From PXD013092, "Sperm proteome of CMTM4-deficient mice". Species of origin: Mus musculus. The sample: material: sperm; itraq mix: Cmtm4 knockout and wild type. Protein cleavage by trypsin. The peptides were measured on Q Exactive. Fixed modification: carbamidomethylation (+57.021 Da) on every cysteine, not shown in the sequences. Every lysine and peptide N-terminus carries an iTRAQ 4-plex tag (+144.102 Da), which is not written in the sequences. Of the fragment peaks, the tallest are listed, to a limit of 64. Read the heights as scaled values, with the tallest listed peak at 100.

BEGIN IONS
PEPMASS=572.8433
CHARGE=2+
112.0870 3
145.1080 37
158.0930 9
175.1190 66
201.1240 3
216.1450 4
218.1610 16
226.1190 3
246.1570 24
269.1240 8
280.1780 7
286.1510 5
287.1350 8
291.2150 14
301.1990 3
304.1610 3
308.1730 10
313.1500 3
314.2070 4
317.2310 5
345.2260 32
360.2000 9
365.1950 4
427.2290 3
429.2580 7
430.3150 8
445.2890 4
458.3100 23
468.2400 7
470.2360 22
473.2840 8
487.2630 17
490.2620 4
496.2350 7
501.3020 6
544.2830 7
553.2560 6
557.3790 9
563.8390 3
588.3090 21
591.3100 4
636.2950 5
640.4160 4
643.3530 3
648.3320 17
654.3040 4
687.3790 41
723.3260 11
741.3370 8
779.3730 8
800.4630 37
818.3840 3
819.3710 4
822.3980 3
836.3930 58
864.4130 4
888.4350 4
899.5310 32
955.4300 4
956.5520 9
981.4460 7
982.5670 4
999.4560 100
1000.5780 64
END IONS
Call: TVIVTPSQR (confidence 0.99)
Mods: only the fixed ones
Formula: C47[13C]3H89N14[15N]O15
Monoisotopic mass: 1143.6734 Da
Precursor error: -1.1 ppm
Intensity explained: 48%
Bonds covered: 6 of 8
Organism: Mus musculus
Measured neutral mass: 1143.672 Da
Fragment matches: 112.0870 = immonium R-NH3; 145.1080 = cleaved tag; 158.0930 = y1-NH3; 175.1190 = y1; 201.1240 = internal VT; 218.1610 = a1; 246.1570 = b1; 286.1510 = y2-NH3; 313.1500 = internal PSQ; 314.2070 = internal IVT; 317.2310 = a2; 345.2260 = b2; 430.3150 = a3; 458.3100 = b3; 470.2360 = y4-NH3; 487.2630 = y4; 557.3790 = b4; 563.8390 = precursor-H2O^2; 588.3090 = y5; 640.4160 = b5-H2O; 687.3790 = y6; 800.4630 = y7; 899.5310 = y8